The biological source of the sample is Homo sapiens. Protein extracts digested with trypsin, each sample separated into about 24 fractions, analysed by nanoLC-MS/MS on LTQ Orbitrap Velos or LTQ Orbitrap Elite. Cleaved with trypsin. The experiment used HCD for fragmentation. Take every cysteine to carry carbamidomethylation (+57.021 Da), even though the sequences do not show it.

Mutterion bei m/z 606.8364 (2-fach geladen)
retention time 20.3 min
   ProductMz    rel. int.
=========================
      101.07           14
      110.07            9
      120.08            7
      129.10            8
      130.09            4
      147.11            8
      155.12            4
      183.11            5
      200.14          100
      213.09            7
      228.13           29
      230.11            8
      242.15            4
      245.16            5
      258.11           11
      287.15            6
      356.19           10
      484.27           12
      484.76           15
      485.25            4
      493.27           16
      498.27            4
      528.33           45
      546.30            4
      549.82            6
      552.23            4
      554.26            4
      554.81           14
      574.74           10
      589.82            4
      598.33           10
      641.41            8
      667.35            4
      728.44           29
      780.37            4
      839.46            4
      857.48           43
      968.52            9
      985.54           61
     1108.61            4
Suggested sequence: NIQESLPQRK
Confidence: very strong
Modified residues: none | Chemical formula: C51H89N17O17 | Theoretical neutral mass: 1211.6622 Da | Mass error: -3.3 ppm | Organism: Homo sapiens | Measured neutral mass: 1211.658 Da | Order taken from the database: P7-R9
Identified fragments:
| m/z | ion |
|---|---|
| 101.07 | immonium Q |
| 129.10 | y1-H2O |
| 130.09 | y1-NH3 |
| 147.11 | y1 |
| 200.14 | a2 |
| 228.13 | b2 |
| 230.11 | internal QE-CO |
| 242.15 | internal IQ |
| 258.11 | internal QE |
| 356.19 | b3 |
| 484.27 | y8-H2O++ |
| 484.76 | y8-NH3++ |
| 493.27 | y8++ |
| 528.33 | y4 |
| 549.82 | y9++ |
| 554.26 | b5-H2O |
| 598.33 | p-NH3++ |
| 641.41 | y5 |
| 667.35 | b6-H2O |
| 728.44 | y6 |
| 857.48 | y7 |
| 968.52 | y8-NH3 |
| 985.54 | y8 |